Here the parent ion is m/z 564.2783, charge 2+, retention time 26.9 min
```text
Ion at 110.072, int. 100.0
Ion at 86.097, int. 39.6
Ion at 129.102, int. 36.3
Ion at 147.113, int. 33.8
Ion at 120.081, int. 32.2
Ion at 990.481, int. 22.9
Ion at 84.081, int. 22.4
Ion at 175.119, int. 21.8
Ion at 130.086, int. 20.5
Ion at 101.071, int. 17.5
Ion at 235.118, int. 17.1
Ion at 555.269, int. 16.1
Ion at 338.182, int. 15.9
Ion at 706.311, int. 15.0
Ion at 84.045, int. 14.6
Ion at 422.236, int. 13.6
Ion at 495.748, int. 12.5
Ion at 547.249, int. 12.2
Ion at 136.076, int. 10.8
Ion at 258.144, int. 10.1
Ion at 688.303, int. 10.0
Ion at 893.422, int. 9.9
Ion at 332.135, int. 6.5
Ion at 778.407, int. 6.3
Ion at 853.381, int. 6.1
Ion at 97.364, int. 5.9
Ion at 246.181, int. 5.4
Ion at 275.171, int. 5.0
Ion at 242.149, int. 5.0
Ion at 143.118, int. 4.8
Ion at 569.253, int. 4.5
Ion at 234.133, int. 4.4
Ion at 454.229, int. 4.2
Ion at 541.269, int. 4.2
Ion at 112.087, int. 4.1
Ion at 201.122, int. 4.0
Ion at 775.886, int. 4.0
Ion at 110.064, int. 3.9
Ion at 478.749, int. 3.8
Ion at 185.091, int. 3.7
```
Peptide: HPDLQDFQK, confident, 99%
Modifications: none
Formula: C50H74N14O16
Bonds covered: 6 of 8
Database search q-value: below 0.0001
From protein: Glycosyltransferase 61 catalytic domain-containing protein (Pden_2006, A1B3K4)
Position in protein: 84-92
Species: Paracoccus denitrificans
Precursor neutral mass: 1126.542 Da
Residues the ladder does not order: L4-D6
Peak labels:
110.072 → H immonium
86.097 → L/I immonium
129.102 → y(1)-H2O
147.113 → y(1)
120.081 → F immonium
990.481 → y(8)
84.081 → K-NH3 immonium
130.086 → y(1)-NH3
101.071 → Q immonium
235.118 → b(2)
555.269 → precursor-H2O++
706.311 → b(6)
84.045 → Q-NH3 immonium
422.236 → y(3)
495.748 → y(8)++
258.144 → y(2)-NH3
688.303 → b(6)-H2O
893.422 → y(7)
332.135 → b(3)-H2O
778.407 → y(6)
853.381 → b(7)
275.171 → y(2)
242.149 → int LQ
569.253 → int PDLQD
454.229 → int PDLQ

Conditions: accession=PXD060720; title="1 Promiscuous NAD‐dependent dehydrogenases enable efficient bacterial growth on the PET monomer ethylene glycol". Organism(s): Paracoccus denitrificans SD1. Conditions of this sample: material: cells. Protein cleavage by trypsin. The peptide ions were fragmented by HCD; the mass spectrometer was Orbitrap Exploris 480.